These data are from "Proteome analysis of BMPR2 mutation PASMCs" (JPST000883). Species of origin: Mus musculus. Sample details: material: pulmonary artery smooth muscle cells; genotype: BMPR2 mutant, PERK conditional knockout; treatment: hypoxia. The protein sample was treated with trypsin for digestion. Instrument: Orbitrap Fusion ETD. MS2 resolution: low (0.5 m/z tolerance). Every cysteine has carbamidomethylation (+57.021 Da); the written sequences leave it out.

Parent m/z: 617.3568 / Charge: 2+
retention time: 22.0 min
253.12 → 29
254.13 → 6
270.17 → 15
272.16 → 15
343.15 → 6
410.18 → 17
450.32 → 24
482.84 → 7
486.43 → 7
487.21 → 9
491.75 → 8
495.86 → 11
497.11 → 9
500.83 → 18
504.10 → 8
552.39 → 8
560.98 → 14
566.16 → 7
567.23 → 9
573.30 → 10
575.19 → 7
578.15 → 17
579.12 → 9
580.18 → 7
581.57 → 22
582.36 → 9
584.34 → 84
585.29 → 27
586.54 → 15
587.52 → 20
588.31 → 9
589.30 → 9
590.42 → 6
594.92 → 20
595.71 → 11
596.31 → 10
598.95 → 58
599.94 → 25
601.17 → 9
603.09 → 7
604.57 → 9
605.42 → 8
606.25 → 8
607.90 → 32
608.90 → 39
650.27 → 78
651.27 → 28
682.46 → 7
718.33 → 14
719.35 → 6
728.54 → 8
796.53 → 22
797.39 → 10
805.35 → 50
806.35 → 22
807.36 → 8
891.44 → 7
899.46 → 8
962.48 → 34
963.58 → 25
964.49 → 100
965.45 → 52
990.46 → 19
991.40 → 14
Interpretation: LRPAPDQLAPR, probability 99%
Calculated mass: 1232.6990 Da; Precursor error: +0.1 ppm; Intensity explained: 50%; Bonds covered: 6 of 10; Protein: Steryl-sulfatase (Sts, P50427); Measured neutral mass: 1232.699 Da
Ions assigned:
- y9, 964.49
- y5, 584.34
- b6, 650.27
- y9 isotope, 965.45
- b9, 962.48
- precursor-H2O^2+, 607.90
- b2-NH3, 253.12
- b6 isotope, 651.27
- y5 isotope, 585.29
- b9 isotope, 963.58
- y7, 796.53
- a4, 410.18
- b2, 270.17
- y2, 272.16
- y10^2+, 560.98
- y7 isotope, 797.39
- y9^2+, 482.84
- y6-NH3, 682.46
- b8, 891.44
- y3, 343.15